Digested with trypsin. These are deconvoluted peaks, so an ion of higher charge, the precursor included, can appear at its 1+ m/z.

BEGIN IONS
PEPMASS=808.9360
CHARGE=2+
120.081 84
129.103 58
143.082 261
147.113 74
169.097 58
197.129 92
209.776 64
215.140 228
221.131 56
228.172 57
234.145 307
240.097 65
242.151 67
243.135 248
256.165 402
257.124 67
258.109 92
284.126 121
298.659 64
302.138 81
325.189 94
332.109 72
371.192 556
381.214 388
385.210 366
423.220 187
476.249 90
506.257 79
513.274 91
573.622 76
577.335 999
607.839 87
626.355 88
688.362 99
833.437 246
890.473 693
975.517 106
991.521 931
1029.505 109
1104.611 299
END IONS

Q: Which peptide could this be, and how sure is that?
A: (carb)-VLEQLTGQQPVFSK
Probability correct: 90%

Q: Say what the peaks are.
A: y1 at 147.11; y2 at 234.15; y3 at 381.21; y5 at 577.34; y8 at 890.47; y9 at 991.52; y10 at 1104.61; b1 at 143.08; b2 at 256.17; b3 at 385.21; b4 at 513.27; b5 at 626.36; y1-H2O at 129.10; y6-NH3 at 688.36; y11-H2O 2+ at 607.84; a2 at 228.17; int. PV at 197.13; int. LT at 215.14; int. EQ-H2O at 240.10; int. QL at 242.15; int. LE at 243.14; int. QQ at 257.12; int. EQ at 258.11; int. QPV at 325.19; int. LEQ at 371.19; immonium F at 120.08

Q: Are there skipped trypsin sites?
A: None.

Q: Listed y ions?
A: y1, y2, y3, y5, y8, y9 and y10.